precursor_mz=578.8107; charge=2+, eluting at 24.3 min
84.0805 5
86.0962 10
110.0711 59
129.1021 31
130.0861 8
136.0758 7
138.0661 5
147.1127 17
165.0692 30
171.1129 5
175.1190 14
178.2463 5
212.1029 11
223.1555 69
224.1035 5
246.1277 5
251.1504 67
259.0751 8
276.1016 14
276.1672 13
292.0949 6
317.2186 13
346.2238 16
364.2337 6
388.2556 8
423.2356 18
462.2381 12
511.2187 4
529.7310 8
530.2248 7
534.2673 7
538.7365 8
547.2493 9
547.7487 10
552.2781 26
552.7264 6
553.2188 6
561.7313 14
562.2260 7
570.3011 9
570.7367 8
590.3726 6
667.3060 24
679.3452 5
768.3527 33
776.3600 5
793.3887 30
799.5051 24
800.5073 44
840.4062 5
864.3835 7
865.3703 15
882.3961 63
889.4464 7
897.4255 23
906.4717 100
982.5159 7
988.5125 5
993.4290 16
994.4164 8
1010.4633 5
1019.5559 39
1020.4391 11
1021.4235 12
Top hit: HLLNM(diox)QAGLK
Conf.: highly likely
Modifications: dioxidation on M5
Formula: C49H85N15O15S
Mass error: -0.2 ppm
Matched intensity: 50%
Cleavages seen: 8 of 9
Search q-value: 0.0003
Neutral mass: 1155.607 Da
What each peak is:
84.0805 5 Imm-K-NH3
86.0962 10 Imm-L/I
110.0711 59 Imm-H
129.1021 31 y1-H2O
130.0861 8 y1-NH3
136.0758 7 unassigned
138.0661 5 unassigned
147.1127 17 y1
165.0692 30 unassigned
171.1129 5 GL internal
175.1190 14 unassigned
178.2463 5 unassigned
212.1029 11 unassigned
223.1555 69 a2
224.1035 5 unassigned
246.1277 5 unassigned
251.1504 67 b2
259.0751 8 unassigned
276.1016 14 unassigned
276.1672 13 unassigned
292.0949 6 M(diox)Q internal
317.2186 13 y3
346.2238 16 b3-H2O
364.2337 6 b3
388.2556 8 y4
423.2356 18 unassigned
462.2381 12 unassigned
511.2187 4 unassigned
529.7310 8 unassigned
530.2248 7 unassigned
534.2673 7 unassigned
538.7365 8 unassigned
547.2493 9 unassigned
547.7487 10 unassigned
552.2781 26 unassigned
552.7264 6 unassigned
553.2188 6 unassigned
561.7313 14 unassigned
562.2260 7 unassigned
570.3011 9 p-NH3 2+
570.7367 8 unassigned
590.3726 6 unassigned
667.3060 24 unassigned
679.3452 5 y6
768.3527 33 unassigned
776.3600 5 y7-NH3
793.3887 30 y7
799.5051 24 unassigned
800.5073 44 unassigned
840.4062 5 b7
864.3835 7 unassigned
865.3703 15 unassigned
882.3961 63 unassigned
889.4464 7 y8-NH3
897.4255 23 b8
906.4717 100 y8
982.5159 7 unassigned
988.5125 5 unassigned
993.4290 16 unassigned
994.4164 8 unassigned
1010.4633 5 unassigned
1019.5559 39 y9
1020.4391 11 unassigned
1021.4235 12 unassigned

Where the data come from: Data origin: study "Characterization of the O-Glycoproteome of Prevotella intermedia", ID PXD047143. Taxon: Prevotella intermedia ATCC 25611 = DSM 20706. The protease used was trypsin. The instrument was Orbitrap Fusion Lumos.